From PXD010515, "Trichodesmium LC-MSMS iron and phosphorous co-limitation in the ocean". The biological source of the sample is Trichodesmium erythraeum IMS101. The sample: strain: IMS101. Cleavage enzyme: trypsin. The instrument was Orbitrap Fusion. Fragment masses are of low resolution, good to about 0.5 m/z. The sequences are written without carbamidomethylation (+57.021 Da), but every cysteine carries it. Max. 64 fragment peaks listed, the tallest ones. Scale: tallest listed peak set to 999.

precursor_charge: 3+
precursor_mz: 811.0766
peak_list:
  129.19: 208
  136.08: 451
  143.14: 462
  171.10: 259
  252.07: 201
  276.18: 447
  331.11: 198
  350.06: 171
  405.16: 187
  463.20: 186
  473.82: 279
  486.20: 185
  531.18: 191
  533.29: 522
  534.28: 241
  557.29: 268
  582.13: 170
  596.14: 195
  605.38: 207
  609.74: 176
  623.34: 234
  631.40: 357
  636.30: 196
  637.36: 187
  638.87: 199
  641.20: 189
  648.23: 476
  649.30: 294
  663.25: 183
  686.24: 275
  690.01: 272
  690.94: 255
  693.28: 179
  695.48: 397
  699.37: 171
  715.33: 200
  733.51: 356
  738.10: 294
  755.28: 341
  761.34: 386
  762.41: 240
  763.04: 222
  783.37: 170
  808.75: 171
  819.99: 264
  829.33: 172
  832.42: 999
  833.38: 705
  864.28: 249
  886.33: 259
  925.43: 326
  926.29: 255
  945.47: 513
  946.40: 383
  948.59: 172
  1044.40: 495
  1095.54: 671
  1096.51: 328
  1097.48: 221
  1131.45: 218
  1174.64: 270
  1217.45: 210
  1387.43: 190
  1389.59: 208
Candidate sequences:
#1 AVCETLHNLGYEVLAIDKEEK (99%)
Mass error: -0.9 ppm; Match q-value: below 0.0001; Neutral mass: 2430.208 Da
Identified fragments:
- y_2, 276.18
- y_3, 405.16
- y_4, 533.29
- y_5, 648.23
- y_6, 761.34
- y_7, 832.42
- y_8, 945.47
- y_9, 1044.40
- y_19^2, 1131.45
- b_2, 171.10
- b_3, 331.11
- b_8, 925.43
- b_8^2, 463.20
- b_10, 1095.54
- a_2, 143.14
- a_7, 783.37
- immonium Y, 136.08
- y_4 M+1, 534.28
- y_6 M+1, 762.41
- y_8 M+1, 946.40
- b_10 M+1, 1096.51